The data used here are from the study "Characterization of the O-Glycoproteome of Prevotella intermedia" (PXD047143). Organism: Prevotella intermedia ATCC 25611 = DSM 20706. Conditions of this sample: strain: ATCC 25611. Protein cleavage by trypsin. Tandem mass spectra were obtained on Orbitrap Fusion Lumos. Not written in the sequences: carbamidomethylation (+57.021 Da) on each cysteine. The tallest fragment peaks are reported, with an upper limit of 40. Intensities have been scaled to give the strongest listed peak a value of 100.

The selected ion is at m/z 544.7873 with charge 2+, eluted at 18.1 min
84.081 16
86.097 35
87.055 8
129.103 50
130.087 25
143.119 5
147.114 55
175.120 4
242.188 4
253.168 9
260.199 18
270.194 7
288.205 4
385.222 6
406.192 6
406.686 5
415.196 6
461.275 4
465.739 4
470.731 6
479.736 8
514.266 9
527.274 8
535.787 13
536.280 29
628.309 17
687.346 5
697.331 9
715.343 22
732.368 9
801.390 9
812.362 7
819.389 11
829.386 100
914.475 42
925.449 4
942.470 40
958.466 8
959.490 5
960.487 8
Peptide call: LRDENSNLK 0.99
Molecular formula: C44H77N15O17
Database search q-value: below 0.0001
Protein match: DNA-directed RNA polymerase subunit beta' (rpoC, A0A2G9IHY2)
Position in protein: 1333-1341
Protein's organism: Prevotella intermedia
Fragment matches:
84.081 → K-NH3 immonium
86.097 → L/I immonium
87.055 → N immonium
129.103 → y1-H2O
130.087 → y1-NH3
147.114 → y1
242.188 → y2-H2O
253.168 → b2-NH3
260.199 → y2
270.194 → b2
385.222 → b3
406.192 → b7-H2O^2+
406.686 → b7-NH3^2+
415.196 → b7^2+
461.275 → y4
479.736 → y8-NH3^2+
514.266 → b4
535.787 → precursor-H2O^2+
536.280 → precursor-NH3^2+
628.309 → b5
687.346 → a6
697.331 → b6-H2O
715.343 → b6
801.390 → a7
812.362 → b7-NH3
819.389 → y7
829.386 → b7
914.475 → a8
925.449 → b8-NH3
942.470 → b8
958.466 → y8-NH3